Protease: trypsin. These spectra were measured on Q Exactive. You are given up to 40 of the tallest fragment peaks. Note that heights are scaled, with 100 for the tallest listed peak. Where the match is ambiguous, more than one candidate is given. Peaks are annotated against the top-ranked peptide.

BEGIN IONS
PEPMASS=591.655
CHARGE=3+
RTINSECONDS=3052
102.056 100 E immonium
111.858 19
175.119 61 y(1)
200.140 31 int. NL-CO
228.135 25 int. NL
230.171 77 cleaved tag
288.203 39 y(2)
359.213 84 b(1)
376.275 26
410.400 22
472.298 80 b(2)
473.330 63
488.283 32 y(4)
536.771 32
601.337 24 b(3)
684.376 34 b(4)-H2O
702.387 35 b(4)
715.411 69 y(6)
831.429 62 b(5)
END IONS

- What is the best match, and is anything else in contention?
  {"[TMT6plex]-EIETEAGVNLAELR": 0.99}

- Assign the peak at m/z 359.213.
  The peak at m/z 359.213 is the ion b(1), which here means the first residue (E), charge 1+.